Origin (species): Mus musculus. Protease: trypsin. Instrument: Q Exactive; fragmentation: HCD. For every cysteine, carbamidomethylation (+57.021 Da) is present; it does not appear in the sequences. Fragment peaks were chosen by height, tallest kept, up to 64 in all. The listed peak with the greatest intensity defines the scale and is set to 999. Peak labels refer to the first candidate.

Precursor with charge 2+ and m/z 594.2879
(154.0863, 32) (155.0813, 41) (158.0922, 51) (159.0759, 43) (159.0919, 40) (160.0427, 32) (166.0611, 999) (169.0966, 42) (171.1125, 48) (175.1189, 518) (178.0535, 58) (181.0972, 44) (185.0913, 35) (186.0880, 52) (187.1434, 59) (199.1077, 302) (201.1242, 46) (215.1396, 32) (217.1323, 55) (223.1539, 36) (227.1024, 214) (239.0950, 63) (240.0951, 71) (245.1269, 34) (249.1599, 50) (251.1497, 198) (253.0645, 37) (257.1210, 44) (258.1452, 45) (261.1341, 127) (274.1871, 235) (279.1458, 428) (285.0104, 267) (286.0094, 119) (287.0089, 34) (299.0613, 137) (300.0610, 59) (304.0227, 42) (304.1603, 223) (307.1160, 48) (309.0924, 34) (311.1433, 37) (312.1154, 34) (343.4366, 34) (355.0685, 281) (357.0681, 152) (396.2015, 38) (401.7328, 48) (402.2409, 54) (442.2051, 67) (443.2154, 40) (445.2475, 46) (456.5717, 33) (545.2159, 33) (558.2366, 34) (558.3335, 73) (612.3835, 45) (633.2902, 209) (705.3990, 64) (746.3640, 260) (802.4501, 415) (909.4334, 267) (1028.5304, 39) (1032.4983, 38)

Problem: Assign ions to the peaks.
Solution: 158.09 [y1-NH3], 166.06 [b1], 175.12 [y1], 251.15 [a2], 261.13 [b2-H2O], 279.15 [b2], 304.16 [y2], 442.21 [b3], 443.22 [int. LAEE], 545.22 [y4-NH3], 633.29 [y5], 746.36 [y6], 909.43 [y7]

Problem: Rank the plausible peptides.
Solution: (fo)-HLYLAEEER - 90%

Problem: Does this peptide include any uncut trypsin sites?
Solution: There are none.

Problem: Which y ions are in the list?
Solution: y1, y2, y5, y6 and y7.

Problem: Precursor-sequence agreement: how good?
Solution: With a calculated m/z of 594.2882, the error comes to -0.5 ppm.

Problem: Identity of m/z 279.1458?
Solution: Peak at m/z 279.1458, assigned b2: the first 2 residues (HL), charge 1+.